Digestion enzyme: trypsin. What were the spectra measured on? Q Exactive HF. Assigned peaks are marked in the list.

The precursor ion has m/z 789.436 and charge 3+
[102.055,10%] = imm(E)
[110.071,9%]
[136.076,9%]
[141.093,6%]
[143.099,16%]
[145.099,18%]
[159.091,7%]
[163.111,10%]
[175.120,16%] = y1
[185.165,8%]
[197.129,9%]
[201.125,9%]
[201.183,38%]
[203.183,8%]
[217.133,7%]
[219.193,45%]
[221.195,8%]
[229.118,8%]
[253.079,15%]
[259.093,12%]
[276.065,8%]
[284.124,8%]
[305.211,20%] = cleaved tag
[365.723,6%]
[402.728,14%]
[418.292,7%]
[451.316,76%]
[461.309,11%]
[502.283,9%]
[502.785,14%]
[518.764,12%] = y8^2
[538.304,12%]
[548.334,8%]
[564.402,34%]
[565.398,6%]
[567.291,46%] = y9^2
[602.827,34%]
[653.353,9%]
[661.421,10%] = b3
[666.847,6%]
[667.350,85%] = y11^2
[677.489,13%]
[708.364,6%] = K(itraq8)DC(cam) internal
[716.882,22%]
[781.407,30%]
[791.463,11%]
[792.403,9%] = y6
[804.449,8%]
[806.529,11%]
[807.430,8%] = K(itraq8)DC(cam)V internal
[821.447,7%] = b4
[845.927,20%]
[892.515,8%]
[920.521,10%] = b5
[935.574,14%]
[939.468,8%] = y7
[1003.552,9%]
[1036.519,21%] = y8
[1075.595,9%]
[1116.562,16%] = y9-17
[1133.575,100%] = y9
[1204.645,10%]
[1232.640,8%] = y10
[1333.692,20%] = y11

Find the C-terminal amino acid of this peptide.
Residue: arginine (R).

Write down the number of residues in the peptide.
17 residues long.

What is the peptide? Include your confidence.
IK(itraq8)DC(cam)VITVPPFFNQVER
Confidence: high

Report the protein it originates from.
Hypoxia up-regulated protein 1 (HYOU, A0A411ASC0), residues 163 to 179 (shared; other genes: 1).

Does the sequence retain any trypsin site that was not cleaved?
Missed after K2; count 1.

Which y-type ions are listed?
y1, y6, y7, y8, y9, y10 and y11.